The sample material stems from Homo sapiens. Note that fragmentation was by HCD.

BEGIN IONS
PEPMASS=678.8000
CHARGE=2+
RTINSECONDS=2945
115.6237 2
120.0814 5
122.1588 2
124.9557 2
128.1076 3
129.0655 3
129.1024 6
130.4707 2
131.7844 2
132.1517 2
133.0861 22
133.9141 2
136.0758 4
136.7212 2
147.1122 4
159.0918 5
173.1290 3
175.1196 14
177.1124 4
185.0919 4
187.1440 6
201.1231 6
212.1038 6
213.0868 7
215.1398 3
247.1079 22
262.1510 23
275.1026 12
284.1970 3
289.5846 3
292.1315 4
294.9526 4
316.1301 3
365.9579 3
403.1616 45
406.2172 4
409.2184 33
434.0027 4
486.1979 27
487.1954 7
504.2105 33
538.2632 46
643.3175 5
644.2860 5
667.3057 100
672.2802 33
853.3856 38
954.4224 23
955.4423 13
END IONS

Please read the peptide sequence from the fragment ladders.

Precursor m/z 678.8000, charge 2+, neutral mass 1355.585 Da.

y-ion ladder, read starting at the C-terminus, from H2O plus a proton (19.018):
y1 175.1196: +156.1018 = R
y2 262.1510: +87.0314 = S
y3 409.2184: +147.0674 = F
y4 538.2632: +129.0448 = E
y5 667.3057: +129.0425 = E
y6 853.3856: +186.0799 = W
Last y ion to whole peptide (MH+): 503.21 = residues left unassigned

b ladder from the N-terminus, baseline proton = 1.007:
b 275.1026: +274.0953 = residues left unassigned
b 403.1616: +128.0590 = Q
b 504.2105: +101.0489 = T

From these steps alone: (274.0953 Da)QTWEEFSR.

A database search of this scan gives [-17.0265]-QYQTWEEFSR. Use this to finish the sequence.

274.0953: [-17.0265]-QY, 274.095 by calculation
The peptide's calculated mass is 1355.578 Da.

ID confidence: high
Ion assignments: 120.0814 imm F | 136.0758 imm Y | 159.0918 imm W | 175.1196 y1 | 247.1079 a2 | 262.1510 y2 | 275.1026 b2 | 292.1315 internal YQ | 316.1301 internal WE | 403.1616 b3 | 409.2184 y3 | 486.1979 b4-H2O | 504.2105 b4 | 538.2632 y4 | 667.3057 y5 | 672.2802 b5-H2O | 853.3856 y6